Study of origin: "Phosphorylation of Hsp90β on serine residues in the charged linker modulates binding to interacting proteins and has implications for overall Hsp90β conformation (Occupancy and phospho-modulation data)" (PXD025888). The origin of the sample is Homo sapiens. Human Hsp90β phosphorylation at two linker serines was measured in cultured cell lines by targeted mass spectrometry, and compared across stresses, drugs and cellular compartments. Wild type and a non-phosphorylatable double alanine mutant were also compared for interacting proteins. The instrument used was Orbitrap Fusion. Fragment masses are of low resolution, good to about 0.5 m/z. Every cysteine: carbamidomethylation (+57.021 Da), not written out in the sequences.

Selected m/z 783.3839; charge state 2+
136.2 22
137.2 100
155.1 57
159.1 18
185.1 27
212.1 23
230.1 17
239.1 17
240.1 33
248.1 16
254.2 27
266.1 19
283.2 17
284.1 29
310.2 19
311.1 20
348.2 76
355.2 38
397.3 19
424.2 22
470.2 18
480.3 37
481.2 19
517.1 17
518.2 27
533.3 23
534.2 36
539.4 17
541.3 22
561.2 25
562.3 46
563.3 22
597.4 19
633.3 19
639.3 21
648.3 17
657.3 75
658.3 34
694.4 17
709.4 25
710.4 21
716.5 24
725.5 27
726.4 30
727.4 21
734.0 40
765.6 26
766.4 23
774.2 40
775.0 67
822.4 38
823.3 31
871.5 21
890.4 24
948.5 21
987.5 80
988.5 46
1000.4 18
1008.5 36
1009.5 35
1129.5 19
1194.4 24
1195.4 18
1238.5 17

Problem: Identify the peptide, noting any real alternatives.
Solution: QQANHPYWADTVK(+8.01)
Probability correct: 99%
Next best: n/a

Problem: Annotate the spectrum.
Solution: 137.2 y1-H2O | 987.5 y8 | 155.1 y1 | 562.3 b5-NH3 | 988.5 y8 iso1 | 774.2 prec-H2O²⁺ | 355.2 y3 | 240.1 b2-NH3 | 254.2 y2 | 561.2 b5-H2O | 709.4 y6-H2O | 1194.4 b10-NH3 | 890.4 y7 | 563.3 b5-NH3 iso1 | 424.2 b4-H2O | 541.3 y5 | 136.2 immonium Y | 311.1 b3-NH3 | 310.2 b3-H2O | 470.2 y4 | 159.1 immonium W | 1195.4 b10-NH3 iso1 | 1238.5 y10 | 239.1 b2-H2O

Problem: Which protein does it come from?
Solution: DNA topoisomerase 3-beta-1 (TOP3B, O95985), residues 356 to 368.